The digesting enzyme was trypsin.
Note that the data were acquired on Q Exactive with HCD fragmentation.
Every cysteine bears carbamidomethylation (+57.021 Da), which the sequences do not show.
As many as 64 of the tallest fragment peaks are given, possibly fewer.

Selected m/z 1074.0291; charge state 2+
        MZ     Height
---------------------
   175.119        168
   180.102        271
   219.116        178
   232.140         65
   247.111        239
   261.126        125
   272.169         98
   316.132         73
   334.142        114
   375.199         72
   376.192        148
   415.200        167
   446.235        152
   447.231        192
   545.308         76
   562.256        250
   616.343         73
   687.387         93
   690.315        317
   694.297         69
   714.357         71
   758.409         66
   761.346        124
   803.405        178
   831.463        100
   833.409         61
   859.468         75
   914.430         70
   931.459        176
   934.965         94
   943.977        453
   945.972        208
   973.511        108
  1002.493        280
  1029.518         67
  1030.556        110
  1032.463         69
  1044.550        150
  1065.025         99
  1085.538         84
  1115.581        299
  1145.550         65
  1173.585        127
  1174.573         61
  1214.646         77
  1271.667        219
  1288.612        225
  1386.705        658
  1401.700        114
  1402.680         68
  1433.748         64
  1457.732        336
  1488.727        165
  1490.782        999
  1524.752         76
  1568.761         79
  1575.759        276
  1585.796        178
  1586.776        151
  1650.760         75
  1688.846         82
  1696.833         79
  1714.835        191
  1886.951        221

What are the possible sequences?
LM[Oxidation]PTLSSLDEANTAAAVAAER [90%]

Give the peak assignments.
175.119 y1 | 261.126 b2 | 375.199 y3 | 446.235 y4 | 545.308 y5 | 616.343 y6 | 687.387 y7 | 758.409 y8 | 831.463 a8 | 859.468 b8 | 934.965 y19-H2O++ | 943.977 y19++ | 973.511 y10 | 1044.550 y11 | 1065.025 precursor-H2O++ | 1085.538 b10-H2O | 1173.585 y12 | 1174.573 b11 | 1288.612 b12 | 1401.700 y14 | 1488.727 y15 | 1575.759 y16 | 1688.846 y17 | 1886.951 y19

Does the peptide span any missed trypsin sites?
Missed cleavages: none.

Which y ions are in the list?
y1, y3, y4, y5, y6, y7, y8, y10, y11, y12, y14, y15, y16, y17 and y19.